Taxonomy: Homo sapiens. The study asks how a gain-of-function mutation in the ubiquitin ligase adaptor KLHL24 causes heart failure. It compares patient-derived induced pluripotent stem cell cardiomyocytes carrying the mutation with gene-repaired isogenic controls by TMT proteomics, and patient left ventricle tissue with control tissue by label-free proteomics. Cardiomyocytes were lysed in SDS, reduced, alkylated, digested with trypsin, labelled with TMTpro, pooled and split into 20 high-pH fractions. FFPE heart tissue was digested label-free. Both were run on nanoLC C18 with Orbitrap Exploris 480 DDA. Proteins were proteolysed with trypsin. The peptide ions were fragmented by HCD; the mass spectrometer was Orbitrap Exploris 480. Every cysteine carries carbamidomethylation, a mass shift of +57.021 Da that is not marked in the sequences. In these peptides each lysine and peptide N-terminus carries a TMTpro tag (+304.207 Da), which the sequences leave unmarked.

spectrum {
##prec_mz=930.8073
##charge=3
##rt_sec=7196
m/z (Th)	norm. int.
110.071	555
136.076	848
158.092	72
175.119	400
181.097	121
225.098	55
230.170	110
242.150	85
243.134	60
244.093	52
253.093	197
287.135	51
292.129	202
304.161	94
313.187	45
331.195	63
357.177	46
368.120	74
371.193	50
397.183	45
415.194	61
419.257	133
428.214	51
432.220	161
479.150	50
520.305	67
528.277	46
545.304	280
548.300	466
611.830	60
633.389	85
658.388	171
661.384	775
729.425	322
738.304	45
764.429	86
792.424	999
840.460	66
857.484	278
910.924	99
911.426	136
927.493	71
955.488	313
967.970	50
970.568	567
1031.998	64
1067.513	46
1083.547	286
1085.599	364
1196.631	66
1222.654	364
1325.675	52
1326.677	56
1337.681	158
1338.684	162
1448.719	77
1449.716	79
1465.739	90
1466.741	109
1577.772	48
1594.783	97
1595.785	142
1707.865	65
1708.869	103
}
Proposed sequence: NELMYQLEQDHDLQAILQER (high)
Modifications: only the fixed ones; Formula: C114[13C]7H193N31[15N]2O40S; Calculated mass: 2789.3979 Da; Explained intensity: 94%; Backbone bonds with an ion: 19 of 19; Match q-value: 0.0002; Organism: Homo sapiens; Measured neutral mass: 2789.400 Da
Ions assigned: 110.07 (imm. H); 136.08 (imm. Y); 158.09 (y1-17); 175.12 (y1); 225.10 (internal DH-28); 242.15 (internal QL); 243.13 (internal EL); 244.09 (internal QD); 253.09 (internal DH); 287.14 (y2-17); 292.13 (internal YQ); 304.16 (y2); 313.19 (internal LQA); 357.18 (internal DLQ); 368.12 (internal DHD); 371.19 (internal QLE); 415.19 (y3-17); 419.26 (b1); 428.21 (internal DLQA); 432.22 (y3); 520.31 (a2); 528.28 (y4-17); 545.30 (y4); 548.30 (b2); 611.83 (y10^2); 633.39 (a3); 658.39 (y5); 661.38 (b3); 729.43 (y6); 764.43 (a4); 792.42 (b4); 840.46 (y7-17); 857.48 (y7); 910.92 (b12^2); 911.43 (b12^2 13C); 927.49 (a5); 955.49 (b5); 970.57 (y8); 1083.55 (b6); 1085.60 (y9); 1196.63 (b7); 1222.65 (y10); 1325.68 (b8); 1326.68 (b8 13C); 1337.68 (y11); 1338.68 (y11 13C); 1448.72 (y12-17); 1449.72 (y12-17 13C); 1465.74 (y12); 1466.74 (y12 13C); 1594.78 (y13); 1595.79 (y13 13C); 1707.87 (y14); 1708.87 (y14 13C)